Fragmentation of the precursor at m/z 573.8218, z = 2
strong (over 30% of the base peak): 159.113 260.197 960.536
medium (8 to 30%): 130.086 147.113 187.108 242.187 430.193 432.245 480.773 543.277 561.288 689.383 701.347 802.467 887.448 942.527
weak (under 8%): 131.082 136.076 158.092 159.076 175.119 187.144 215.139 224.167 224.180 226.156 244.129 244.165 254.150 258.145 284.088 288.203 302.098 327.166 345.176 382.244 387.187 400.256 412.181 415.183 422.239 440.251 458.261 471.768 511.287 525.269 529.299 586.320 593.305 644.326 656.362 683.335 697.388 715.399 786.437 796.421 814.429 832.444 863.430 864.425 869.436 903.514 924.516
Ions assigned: 130.09 = y1-NH3, 131.08 = internal-GT-CO, 147.11 = y1, 159.08 = internal-GT, 159.11 = a2, 187.11 = b2, 187.14 = internal-TL-CO, 215.14 = internal-TL, 242.19 = y2-H2O, 244.13 = b3, 258.15 = internal-KE, 260.20 = y2, 284.09 = internal-EGD-H2O, 302.10 = internal-EGD, 327.17 = b4-H2O, 345.18 = b4, 400.26 = internal-GTLK, 415.18 = internal-EGDL, 430.19 = internal-KEGD, 432.25 = y4, 440.25 = b5-H2O, 458.26 = b5, 471.77 = y9-H2O++, 480.77 = y9++, 543.28 = y5-H2O, 561.29 = y5, 689.38 = y6, 697.39 = b7-H2O, 715.40 = b7, 802.47 = y7, 869.44 = b9-H2O, 887.45 = b9, 903.51 = y8, 942.53 = y9-H2O, 960.54 = y9
Proposed peptides:
  SVGTLKEGDLK, probability 0.99
PTMs: none; Formula: C49H87N13O18; Theoretical neutral mass: 1145.6292 Da; Share of listed intensity explained: 82%; Bond coverage: 8 of 10; From protein: Phosphoglycerate kinase (KK1_046180, A0A151QRU3); Species: Cajanus cajan; Precursor neutral mass: 1145.629 Da

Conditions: Material from Cajanus cajan was analysed. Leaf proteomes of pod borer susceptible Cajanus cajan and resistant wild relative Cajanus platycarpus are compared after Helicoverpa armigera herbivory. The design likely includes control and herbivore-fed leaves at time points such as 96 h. Conditions of this sample: material: leaf. The proteins had been digested by trypsin. These spectra were measured on Q Exactive HF.